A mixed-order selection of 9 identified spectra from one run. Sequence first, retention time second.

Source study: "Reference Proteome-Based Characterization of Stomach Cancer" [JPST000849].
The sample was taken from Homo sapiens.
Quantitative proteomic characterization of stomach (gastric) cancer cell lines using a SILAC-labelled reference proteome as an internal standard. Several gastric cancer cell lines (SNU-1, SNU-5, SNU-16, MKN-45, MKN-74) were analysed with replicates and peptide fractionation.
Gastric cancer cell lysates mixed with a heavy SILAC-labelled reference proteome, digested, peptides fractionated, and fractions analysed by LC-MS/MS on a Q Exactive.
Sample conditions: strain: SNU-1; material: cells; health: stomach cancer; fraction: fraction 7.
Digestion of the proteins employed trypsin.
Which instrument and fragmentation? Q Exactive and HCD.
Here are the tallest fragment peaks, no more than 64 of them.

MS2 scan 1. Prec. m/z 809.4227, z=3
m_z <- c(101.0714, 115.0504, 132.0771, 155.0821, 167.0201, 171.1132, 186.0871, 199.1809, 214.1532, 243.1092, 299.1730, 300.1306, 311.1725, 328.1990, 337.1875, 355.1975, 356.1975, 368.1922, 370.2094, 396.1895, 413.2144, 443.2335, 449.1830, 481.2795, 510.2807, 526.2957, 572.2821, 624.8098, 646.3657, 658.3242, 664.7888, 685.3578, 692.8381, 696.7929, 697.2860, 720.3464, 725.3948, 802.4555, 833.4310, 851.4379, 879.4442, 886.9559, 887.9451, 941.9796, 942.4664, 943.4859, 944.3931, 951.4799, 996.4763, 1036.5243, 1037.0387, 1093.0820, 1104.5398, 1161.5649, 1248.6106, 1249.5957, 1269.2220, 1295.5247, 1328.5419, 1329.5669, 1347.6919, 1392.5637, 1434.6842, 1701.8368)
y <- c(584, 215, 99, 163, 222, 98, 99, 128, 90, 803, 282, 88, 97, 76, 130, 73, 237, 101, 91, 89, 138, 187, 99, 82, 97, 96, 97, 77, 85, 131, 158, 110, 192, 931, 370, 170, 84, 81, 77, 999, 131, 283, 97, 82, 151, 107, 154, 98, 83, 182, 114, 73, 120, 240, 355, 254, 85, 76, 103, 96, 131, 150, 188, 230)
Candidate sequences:
1. GGQIGLQAPGLSVSGPQGHLESGSGK[+8.0142]: near certain
Ion assignments: y18^2 at 851.4379, b3 at 243.1092, Imm-Q at 101.0714, y13 at 1248.6106, y19^2 at 886.9559, int. GQI at 299.1730, y12 at 1161.5649, b4 at 356.1975, y18 at 1701.8368, b2 at 115.0504, y15 at 1434.6842, y5 at 443.2335, int. PG at 155.0821, y20-17^2 at 942.4664, b5 at 413.2144, y9 at 879.4442, y14 at 1347.6919, y11 at 1104.5398, y7 at 685.3578, int. GQ at 186.0871, int. IG at 171.1132, y6 at 572.2821, b6 at 526.2957, int. GLQA at 370.2094, b5-17 at 396.1895, b8 at 725.3948, y20-18^2 at 941.9796, y13^2 at 624.8098, a4 at 328.1990, int. PGLS at 355.1975
Recorded at 72.6 min

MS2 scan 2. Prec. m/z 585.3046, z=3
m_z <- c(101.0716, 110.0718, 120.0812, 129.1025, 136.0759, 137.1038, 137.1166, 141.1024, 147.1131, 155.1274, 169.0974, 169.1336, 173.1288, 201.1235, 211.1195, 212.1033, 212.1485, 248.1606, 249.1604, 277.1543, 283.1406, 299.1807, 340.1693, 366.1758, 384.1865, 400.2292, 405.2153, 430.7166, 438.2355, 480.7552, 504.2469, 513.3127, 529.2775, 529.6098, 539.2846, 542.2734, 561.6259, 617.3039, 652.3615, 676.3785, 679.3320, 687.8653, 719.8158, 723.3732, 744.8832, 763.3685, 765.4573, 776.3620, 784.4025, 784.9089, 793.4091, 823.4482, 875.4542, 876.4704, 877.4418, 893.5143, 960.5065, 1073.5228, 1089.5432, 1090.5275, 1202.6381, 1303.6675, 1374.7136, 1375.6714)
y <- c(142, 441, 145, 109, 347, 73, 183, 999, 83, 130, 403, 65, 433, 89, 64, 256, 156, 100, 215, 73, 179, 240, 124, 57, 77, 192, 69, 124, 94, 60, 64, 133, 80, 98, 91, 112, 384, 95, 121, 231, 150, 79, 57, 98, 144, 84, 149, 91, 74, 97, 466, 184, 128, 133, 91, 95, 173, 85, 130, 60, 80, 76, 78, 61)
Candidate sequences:
1. APPNATLEHFYLTSGK[+8.0142]: near certain
Ion assignments: a2 at 141.1024, y14^2 at 793.4091, Imm-H at 110.0718, b2 at 169.0974, y15^3 at 561.6259, Imm-Y at 136.0759, int. PN at 212.1033, y3 at 299.1807, y6 at 676.3785, int. YL-28 at 249.1604, y4 at 400.2292, y7 at 823.4482, y1-18 at 137.1166, int. PNA at 283.1406, y8 at 960.5065, y2 at 212.1485, Imm-F at 120.0812, y13^2 at 744.8832, y5 at 513.3127, y1 at 155.1274, y9 at 1089.5432, y14^3 iso1 at 529.6098, y14-18^2 iso1 at 784.9089, b14-17^2 at 763.3685, y10 at 1202.6381, y14^3 at 529.2775, y12^2 at 687.8653, y12 at 1374.7136, int. PNAT at 384.1865, y11 at 1303.6675, y14-18^2 at 784.4025, int. YL at 277.1543, y8^2 at 480.7552
Recorded at 74.3 min

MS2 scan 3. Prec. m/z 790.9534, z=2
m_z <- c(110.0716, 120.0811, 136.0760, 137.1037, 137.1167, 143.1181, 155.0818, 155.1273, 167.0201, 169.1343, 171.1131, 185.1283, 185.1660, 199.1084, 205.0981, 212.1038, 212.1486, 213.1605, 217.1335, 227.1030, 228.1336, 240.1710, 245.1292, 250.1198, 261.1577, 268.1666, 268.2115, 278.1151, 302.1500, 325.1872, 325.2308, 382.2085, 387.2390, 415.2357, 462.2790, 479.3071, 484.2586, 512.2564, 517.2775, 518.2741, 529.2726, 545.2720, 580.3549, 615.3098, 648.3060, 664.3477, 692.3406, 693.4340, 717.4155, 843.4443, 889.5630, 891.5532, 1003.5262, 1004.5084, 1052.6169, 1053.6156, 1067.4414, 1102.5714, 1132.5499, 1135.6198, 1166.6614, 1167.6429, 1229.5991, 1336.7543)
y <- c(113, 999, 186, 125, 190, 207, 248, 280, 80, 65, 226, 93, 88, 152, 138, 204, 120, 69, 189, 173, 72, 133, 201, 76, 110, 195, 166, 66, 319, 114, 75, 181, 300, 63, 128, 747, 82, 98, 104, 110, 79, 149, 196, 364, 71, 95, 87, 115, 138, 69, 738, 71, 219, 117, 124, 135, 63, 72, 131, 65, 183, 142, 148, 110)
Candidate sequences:
1. FPGINYPVLTPNLK[+8.0142]: near certain
Ion assignments: Imm-F at 120.0811, y4 at 479.3071, y8 at 889.5630, b3 at 302.1500, a4 at 387.2390, y1 at 155.1273, int. PG at 155.0818, int. GI at 171.1131, int. GI-28 at 143.1181, int. PN at 212.1038, b2 at 245.1292, y5 at 580.3549, int. PGI at 268.1666, y1-18 at 137.1167, a2 at 217.1335, Imm-Y at 136.0760, y10 at 1166.6614, int. PGIN at 382.2085, y2 at 268.2115, int. TP at 199.1084, int. PGINY at 545.2720, y13^2 at 717.4155, y9 iso1 at 1053.6156, y4-17 at 462.2790, y9 at 1052.6169, y6 at 693.4340, int. PNL at 325.1872, y12 at 1336.7543, b5-17 at 512.2564, a6 at 664.3477, int. VL-28 at 185.1660, b6 at 692.3406, b5 at 529.2726, int. NY-28 at 250.1198, int. IN at 228.1336, int. VL at 213.1605, int. NY at 278.1151, b4 at 415.2357
Recorded at 91.7 min

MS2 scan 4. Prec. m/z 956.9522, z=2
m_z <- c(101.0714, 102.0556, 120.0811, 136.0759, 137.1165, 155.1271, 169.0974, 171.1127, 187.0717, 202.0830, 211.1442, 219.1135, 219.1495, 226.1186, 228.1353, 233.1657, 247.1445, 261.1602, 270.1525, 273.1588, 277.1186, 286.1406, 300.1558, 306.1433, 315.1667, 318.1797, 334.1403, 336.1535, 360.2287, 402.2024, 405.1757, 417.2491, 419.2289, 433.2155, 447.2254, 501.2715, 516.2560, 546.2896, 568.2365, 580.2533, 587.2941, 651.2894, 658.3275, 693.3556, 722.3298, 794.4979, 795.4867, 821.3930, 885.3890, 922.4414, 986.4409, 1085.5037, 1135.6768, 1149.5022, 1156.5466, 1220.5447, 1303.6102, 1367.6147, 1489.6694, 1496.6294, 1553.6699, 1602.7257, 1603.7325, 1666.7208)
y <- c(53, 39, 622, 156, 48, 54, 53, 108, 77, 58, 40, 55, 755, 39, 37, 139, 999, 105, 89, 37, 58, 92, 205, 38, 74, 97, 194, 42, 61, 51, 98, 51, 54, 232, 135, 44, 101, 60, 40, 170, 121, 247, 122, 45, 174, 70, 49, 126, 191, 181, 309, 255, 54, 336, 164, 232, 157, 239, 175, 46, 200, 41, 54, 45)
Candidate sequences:
1. VFIGEFAYTYAAM[+15.9949]YDK[+8.0142]: near certain
Ion assignments: b2 at 247.1445, a2 at 219.1495, Imm-F at 120.0811, y9 at 1149.5022, y8 at 986.4409, y9-64 at 1085.5037, y5 at 651.2894, y11 at 1367.6147, y3 at 433.2155, y10 at 1220.5447, int. IGE at 300.1558, y13 at 1553.6699, int. GEF at 334.1403, y7 at 885.3890, y8-64 at 922.4414, y13-64 at 1489.6694, y6 at 722.3298, y4 at 580.2533, y10-64 at 1156.5466, y11-64 at 1303.6102, Imm-Y at 136.0759, int. FI-28 at 233.1657, int. FIGE at 447.2254, y7-64 at 821.3930, y6-64 at 658.3275, y5-64 at 587.2941, int. IG at 171.1127, int. FI at 261.1602, y4-64 at 516.2560, int. GEFA at 405.1757, int. FIG at 318.1797, y2 at 270.1525, int. GE at 187.0717, b3 at 360.2287, b5 at 546.2896, int. EF at 277.1186, int. FA at 219.1135, y1 at 155.1271, b4 at 417.2491, y1-18 at 137.1165, y12 at 1496.6294, b6 at 693.3556, int. AYT at 336.1535, Imm-E at 102.0556, int. YAA at 306.1433
Recorded at 98.7 min

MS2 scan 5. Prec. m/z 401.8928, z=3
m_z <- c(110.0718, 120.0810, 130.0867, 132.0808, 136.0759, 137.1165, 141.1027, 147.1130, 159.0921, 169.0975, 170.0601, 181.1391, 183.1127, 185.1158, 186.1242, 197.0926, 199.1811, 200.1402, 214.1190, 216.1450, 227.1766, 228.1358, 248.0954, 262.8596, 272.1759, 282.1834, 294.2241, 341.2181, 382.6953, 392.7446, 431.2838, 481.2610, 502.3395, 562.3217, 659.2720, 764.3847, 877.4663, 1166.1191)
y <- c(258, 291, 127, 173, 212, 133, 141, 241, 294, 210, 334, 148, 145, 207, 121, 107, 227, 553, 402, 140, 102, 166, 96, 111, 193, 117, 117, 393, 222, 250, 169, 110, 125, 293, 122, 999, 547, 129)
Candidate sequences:
1. VNILSDMHLR[+6.0201]: near certain
Ion assignments: y6 at 764.3847, int. NI-28 at 200.1402, y7 at 877.4663, b2 at 214.1190, int. NIL at 341.2181, y4 at 562.3217, Imm-H at 110.0718, int. IL-28 at 199.1811, y6^2 at 382.6953, y3 at 431.2838, int. NI at 228.1358, y1 at 181.1391, y3^2 at 216.1450, a2 at 186.1242, y2 at 294.2241, b2-17 at 197.0926, int. IL at 227.1766
Recorded at 78.2 min

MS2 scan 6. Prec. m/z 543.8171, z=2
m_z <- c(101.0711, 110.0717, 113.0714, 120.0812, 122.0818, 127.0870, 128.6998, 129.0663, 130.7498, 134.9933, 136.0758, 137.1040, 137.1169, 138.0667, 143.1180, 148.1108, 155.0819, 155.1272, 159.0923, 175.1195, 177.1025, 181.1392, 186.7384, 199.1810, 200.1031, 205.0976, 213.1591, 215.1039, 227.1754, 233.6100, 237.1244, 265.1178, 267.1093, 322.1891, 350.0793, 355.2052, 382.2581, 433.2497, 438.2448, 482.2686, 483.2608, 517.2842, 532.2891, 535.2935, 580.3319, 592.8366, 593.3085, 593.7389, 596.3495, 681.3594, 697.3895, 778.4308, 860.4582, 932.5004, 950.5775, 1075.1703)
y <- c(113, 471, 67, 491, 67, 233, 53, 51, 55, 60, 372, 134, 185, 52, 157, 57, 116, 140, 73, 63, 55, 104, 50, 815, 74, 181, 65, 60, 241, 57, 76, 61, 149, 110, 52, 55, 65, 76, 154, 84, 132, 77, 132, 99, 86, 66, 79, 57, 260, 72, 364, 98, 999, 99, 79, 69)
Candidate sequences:
1. LIYTLQSSR[+6.0201]: near certain
Ion assignments: y7 at 860.4582, a2 at 199.1810, Imm-Y at 136.0758, y6 at 697.3895, y5 at 596.3495, b2 at 227.1754, y4 at 483.2608, Imm-Q at 101.0711, y1 at 181.1392, int. YT-28 at 237.1244, int. YT at 265.1178, y3 at 355.2052
Recorded at 50.1 min

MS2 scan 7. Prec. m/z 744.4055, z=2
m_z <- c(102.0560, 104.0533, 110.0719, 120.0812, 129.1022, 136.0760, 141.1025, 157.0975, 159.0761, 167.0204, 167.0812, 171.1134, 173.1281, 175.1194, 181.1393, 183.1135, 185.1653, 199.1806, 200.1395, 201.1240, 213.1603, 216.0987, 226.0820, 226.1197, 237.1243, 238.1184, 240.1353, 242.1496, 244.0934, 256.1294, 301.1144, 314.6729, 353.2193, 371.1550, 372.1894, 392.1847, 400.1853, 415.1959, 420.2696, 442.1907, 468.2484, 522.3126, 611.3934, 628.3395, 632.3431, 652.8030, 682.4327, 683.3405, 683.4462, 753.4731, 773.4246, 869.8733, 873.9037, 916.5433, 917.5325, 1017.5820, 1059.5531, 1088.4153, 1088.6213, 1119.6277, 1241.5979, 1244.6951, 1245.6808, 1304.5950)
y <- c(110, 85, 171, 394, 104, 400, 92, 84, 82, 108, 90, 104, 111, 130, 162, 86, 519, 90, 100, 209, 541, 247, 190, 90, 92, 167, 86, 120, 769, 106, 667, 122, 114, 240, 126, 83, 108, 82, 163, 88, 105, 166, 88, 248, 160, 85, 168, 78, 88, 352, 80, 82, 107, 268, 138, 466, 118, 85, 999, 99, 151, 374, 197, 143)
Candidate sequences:
1. NEGVATYAAAVLFR[+6.0201]: near certain
Ion assignments: y10 at 1088.6213, b2 at 244.0934, b3 at 301.1144, int. VL at 213.1603, int. VL-28 at 185.1653, y9 at 1017.5820, Imm-Y at 136.0760, Imm-F at 120.0812, y7 at 753.4731, y8 at 916.5433, a2 at 216.0987, b2-18 at 226.0820, y6 at 682.4327, y1 at 181.1393, a4 at 372.1894, int. AAV at 242.1496, Imm-E at 102.0560, b4 at 400.1853, int. GV-28 at 129.1022, int. VA at 171.1134, y5 at 611.3934, int. GV at 157.0975
Recorded at 93.4 min

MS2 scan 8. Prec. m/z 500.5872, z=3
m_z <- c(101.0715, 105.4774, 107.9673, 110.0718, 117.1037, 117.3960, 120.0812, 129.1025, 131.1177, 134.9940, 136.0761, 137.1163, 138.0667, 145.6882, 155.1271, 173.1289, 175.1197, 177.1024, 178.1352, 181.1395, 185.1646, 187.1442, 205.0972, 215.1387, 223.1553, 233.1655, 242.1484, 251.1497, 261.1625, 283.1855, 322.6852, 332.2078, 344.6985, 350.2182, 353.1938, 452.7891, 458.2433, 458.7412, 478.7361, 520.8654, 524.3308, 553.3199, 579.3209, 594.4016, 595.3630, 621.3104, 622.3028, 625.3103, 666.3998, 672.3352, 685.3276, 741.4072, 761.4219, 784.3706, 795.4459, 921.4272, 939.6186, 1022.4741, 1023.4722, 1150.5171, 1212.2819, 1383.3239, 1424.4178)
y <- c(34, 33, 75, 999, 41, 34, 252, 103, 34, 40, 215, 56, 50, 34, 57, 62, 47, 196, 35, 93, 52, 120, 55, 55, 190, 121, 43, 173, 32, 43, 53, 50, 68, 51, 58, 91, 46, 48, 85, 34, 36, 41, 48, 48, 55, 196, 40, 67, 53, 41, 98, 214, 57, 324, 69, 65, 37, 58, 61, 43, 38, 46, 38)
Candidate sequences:
1. HLVQTHYYNYR[+6.0201]: near certain
Ion assignments: Imm-H at 110.0718, y5 at 784.3706, Imm-Y at 136.0761, y4 at 621.3104, a2 at 223.1553, b2 at 251.1497, y1 at 181.1395, y9^2 at 625.3103, y6 at 921.4272, y7 iso1 at 1023.4722, y7 at 1022.4741, b3 at 350.2182, b3-18 at 332.2078, b5 at 579.3209, y3 at 458.2433, Imm-Q at 101.0715
Recorded at 38.4 min

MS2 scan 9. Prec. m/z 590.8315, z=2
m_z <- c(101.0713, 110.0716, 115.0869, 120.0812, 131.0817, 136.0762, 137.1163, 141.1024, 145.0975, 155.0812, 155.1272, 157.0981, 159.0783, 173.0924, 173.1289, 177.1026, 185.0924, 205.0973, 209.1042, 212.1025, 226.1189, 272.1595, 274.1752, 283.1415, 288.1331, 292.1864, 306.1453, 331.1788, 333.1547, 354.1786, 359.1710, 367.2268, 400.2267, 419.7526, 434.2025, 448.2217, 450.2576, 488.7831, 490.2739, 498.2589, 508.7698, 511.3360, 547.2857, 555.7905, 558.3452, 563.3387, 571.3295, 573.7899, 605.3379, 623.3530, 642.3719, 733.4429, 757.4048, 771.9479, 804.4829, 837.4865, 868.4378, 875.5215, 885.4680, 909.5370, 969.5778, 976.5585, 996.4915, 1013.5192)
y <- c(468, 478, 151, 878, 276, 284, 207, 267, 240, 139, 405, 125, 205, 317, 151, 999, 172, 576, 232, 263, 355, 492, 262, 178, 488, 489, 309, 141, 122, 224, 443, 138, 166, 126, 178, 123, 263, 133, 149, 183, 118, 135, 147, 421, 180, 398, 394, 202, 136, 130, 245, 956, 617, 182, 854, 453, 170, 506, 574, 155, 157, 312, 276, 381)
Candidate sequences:
1. GFTAAGILSAHK[+8.0142]: near certain
Ion assignments: a2 at 177.1026, y7 at 733.4429, Imm-F at 120.0812, y8 at 804.4829, b2 at 205.0973, y9 at 875.5215, int. LSA at 272.1595, y2 at 292.1864, b3-18 at 288.1331, Imm-H at 110.0716, b4-18 at 359.1710, y1 at 155.1272, y5 at 563.3387, int. TA at 173.0924, y10 at 976.5585, b3 at 306.1453, int. SA-28 at 131.0817, y4 at 450.2576, y2-18 at 274.1752, int. TA-28 at 145.0975, int. AH at 209.1042, y1-18 at 137.1163, int. SA at 159.0783, int. TA-18 at 155.0812, y7^2 at 367.2268, y10^2 at 488.7831, b5 at 448.2217
Recorded at 61.7 min